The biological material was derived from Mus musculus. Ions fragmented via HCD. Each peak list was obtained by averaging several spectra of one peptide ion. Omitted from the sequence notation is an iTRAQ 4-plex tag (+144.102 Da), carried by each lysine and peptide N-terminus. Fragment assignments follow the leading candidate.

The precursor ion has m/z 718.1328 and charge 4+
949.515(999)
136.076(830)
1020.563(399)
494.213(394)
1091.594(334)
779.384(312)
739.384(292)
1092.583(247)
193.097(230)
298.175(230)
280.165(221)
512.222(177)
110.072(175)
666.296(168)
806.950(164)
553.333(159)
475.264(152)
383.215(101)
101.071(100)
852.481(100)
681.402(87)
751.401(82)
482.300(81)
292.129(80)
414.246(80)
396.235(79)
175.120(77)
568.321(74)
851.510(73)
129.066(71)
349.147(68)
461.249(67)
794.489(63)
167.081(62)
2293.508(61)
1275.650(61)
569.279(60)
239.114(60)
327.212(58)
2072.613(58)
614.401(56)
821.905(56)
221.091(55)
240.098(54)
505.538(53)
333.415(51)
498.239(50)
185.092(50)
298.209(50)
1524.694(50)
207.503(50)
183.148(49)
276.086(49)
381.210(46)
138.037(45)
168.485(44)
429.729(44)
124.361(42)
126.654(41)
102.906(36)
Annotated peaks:
imm. Q 101.07
imm. H 110.07
imm. Y 136.08
internal-SP-H2O 167.08
y(1) 175.12
internal-SP 185.09
internal-GY-CO 193.10
internal-GY 221.09
internal-LSP-H2O 280.17
internal-YQ 292.13
internal-LSP 298.18
internal-LLA 298.21
b(2)-H3PO4 327.21
internal-GYQ 349.15
y(3) 383.22
b(3)-H3PO4 414.25
y(9)++ 475.26
internal-PSLLA 482.30
b(3)-H2O 494.21
y(4) 498.24
b(3) 512.22
internal-PSLLAA 553.33
b(5)-H3PO4 568.32
y(5) 569.28
b(5) 666.30
b(6)-H3PO4 681.40
y(7) 739.38
b(6) 779.38
b(7)-H3PO4 794.49
y(16)-NH3++ 806.95
b(8)-H3PO4 851.51
y(8) 852.48
y(10) 1020.56
y(11) 1091.59
y(11) 13C 1092.58
Proposed peptide: S(ph)LSPGLLGYQQPSLLAAPLGLADAHR - 0.75 / SLS(ph)PGLLGYQQPSLLAAPLGLADAHR - 0.25
The fragments leave the site open.
Source protein: Nuclear factor of activated T-cells, cytoplasmic 2 (Nfatc2, Q60591)
Position in protein: 759-784
Species: Mus musculus